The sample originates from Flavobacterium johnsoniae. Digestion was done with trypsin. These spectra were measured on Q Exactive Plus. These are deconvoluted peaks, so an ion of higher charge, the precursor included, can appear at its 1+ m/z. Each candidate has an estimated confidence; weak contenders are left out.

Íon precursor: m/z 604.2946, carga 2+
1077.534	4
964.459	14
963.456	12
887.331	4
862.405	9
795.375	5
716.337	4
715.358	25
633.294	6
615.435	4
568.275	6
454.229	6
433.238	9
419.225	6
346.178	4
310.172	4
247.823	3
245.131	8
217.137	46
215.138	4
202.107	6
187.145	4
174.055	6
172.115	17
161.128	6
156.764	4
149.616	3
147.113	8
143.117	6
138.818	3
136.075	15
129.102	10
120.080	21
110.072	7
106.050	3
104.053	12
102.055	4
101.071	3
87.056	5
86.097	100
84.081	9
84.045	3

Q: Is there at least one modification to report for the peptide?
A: No modifications to list.

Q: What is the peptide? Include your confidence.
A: MLTFFNSGYK
Certainty: secure, 99%
Not ruled out: none

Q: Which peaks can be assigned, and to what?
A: 147.113 (y1), 310.172 (y2), 454.229 (y4), 568.275 (y5), 862.405 (y7), 963.456 (y8), 245.131 (b2), 346.178 (b3), 129.102 (y1-18), 217.137 (a2), 187.145 (int(LT-28)), 215.138 (int(LT)), 84.081 (Imm-K-17), 86.097 (Imm-L/I), 87.056 (Imm-N), 104.053 (Imm-M), 120.080 (Imm-F), 136.075 (Imm-Y), 964.459 (y8 13C)